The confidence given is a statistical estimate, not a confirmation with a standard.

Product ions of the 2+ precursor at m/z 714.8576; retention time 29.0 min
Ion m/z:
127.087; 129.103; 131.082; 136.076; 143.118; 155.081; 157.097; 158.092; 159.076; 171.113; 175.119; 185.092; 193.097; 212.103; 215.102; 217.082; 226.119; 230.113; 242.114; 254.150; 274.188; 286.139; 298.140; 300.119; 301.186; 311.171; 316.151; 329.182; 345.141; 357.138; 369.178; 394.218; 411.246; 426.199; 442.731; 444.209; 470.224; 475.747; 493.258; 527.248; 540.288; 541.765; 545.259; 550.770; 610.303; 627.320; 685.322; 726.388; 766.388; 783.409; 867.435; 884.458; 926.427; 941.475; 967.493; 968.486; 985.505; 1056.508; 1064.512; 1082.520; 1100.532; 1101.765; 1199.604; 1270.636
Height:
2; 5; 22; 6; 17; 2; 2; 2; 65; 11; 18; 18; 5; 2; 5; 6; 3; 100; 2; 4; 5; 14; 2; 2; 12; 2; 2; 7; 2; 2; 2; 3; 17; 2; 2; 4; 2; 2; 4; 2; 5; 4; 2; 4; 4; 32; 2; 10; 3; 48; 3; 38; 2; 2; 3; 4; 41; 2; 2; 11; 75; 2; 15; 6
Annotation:
175.119 → y(1) +R
274.188 → y(2) +V
411.246 → y(3) +H
540.288 → y(4) +E
627.320 → y(5) +S
726.388 → y(6) +V
783.409 → y(7) +G
884.458 → y(8) +T
442.731 → y(8)(2+)
985.505 → y(9) +T
493.258 → y(9)(2+)
1100.532 → y(10) +D
550.770 → y(10)(2+)
1199.604 → y(11) +V
1270.636 → y(12) +A
159.076 → b(2) +SA
230.113 → b(3) +A
329.182 → b(4) +V
444.209 → b(5) +D
545.259 → b(6) +T
158.092 → y(1)-NH3
394.218 → y(3)-NH3
766.388 → y(7)-NH3
867.435 → y(8)-NH3
967.493 → y(9)-H2O
968.486 → y(9)-NH3
1082.520 → y(10)-H2O
541.765 → y(10)-H2O(2+)
212.103 → b(3)-H2O
311.171 → b(4)-H2O
426.199 → b(5)-H2O
527.248 → b(6)-H2O
131.082 → a(2)
301.186 → a(4)
129.103 → internal GV-CO
143.118 → internal AV-CO
157.097 → internal GV
171.113 → internal AV
215.102 → internal VD
217.082 → internal DT
286.139 → internal AVD
298.140 → internal VDT-H2O
316.151 → internal VDT
Best candidate: SAAVDTTGVSEHVR [firm, 99%]
Modified residues: none; Theoretical neutral mass: 1427.7005 Da; Precursor error: +0.1 ppm; Backbone bonds with an ion: 12 of 13; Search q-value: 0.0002; Source protein: Acylamino-acid-releasing enzyme (PTSG_03166, F2U4F0); Location: 84-97; Species: Salpingoeca rosetta; Order not fixed by the main ion series: S1-A2

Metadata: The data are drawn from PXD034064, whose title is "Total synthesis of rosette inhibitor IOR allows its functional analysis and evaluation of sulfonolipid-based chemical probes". Proteins were subjected to digestion with trypsin.